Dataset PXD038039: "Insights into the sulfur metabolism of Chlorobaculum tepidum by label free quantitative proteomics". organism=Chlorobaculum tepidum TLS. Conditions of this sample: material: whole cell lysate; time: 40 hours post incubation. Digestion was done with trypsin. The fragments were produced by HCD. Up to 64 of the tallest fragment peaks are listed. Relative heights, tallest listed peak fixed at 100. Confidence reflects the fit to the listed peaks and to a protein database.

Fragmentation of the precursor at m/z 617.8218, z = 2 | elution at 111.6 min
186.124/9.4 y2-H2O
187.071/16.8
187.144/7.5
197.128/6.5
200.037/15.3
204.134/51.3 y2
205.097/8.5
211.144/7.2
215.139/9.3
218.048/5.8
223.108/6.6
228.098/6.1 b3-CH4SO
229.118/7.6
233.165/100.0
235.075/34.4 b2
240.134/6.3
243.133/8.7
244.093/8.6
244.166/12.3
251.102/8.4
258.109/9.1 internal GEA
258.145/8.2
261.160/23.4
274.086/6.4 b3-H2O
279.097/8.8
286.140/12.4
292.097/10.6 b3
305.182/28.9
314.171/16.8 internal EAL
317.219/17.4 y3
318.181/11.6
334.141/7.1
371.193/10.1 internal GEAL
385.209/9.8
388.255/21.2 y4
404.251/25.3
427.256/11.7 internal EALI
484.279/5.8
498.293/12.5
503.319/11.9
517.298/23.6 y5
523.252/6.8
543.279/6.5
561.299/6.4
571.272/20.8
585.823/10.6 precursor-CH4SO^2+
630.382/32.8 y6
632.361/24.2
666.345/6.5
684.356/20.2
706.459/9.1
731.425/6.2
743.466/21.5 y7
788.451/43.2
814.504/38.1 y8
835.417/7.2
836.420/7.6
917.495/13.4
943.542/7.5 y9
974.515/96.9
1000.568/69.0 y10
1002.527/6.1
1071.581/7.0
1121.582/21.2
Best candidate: SM[Oxidation]GEALIEAIGK [very strong, 99%]
PTMs: oxidation on M2
Theoretical neutral mass: 1233.6275 Da
Error: +1.3 ppm
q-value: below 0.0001
Source protein: Histidinol-phosphatase (imp, Q8KCJ1)
Taxon: Chlorobaculum tepidum
Measured neutral mass: 1233.629 Da
Probable second peptide in the scan: LFGEGVEVVTGK (2+), giving b2 261.160, y3 305.182, b3 318.181, y4 404.251, y5 503.319, y6 632.361, y7 731.425, y8 788.451, y9 917.495, y10 974.515, y11 1121.582